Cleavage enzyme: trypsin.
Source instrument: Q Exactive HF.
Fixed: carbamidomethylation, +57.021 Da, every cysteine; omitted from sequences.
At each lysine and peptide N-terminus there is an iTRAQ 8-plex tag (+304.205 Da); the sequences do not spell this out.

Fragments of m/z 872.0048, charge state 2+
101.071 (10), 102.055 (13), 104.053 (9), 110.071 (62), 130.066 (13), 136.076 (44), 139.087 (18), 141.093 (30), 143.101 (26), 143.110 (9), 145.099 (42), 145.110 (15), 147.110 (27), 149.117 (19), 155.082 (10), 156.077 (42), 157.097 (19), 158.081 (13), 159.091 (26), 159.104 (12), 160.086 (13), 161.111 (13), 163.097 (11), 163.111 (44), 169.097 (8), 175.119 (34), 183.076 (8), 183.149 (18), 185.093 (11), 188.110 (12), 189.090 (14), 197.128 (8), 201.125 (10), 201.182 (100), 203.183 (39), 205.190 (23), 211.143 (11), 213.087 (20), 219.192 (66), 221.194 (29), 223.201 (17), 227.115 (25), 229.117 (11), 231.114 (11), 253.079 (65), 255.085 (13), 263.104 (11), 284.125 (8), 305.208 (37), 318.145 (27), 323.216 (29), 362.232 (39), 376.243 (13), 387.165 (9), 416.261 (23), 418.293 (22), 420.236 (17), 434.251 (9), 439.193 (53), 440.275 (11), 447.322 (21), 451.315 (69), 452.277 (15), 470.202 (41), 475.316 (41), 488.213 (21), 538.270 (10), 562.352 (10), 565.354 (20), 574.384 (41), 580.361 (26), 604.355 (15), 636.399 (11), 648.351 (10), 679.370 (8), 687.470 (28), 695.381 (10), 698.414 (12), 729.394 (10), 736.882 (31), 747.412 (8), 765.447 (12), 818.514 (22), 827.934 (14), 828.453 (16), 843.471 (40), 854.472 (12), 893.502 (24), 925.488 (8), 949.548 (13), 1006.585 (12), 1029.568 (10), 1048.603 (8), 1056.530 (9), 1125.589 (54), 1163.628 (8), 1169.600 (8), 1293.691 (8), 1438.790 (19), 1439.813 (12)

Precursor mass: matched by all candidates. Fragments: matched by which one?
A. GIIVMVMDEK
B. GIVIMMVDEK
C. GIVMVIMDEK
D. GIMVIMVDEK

B.

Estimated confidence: near certain, 99%
Ion assignments:
  102.055 E immonium
  104.053 M immonium
  305.208 cleaved tag
  362.232 b1
  447.322 a2
  451.315 y1
  475.316 b2
  562.352 y2-H2O
  574.384 b3
  580.361 y2
  687.470 b4
  695.381 y3
  818.514 b5
  925.488 y5
  949.548 b6
  1048.603 b7
  1056.530 y6
  1163.628 b8
  1169.600 y7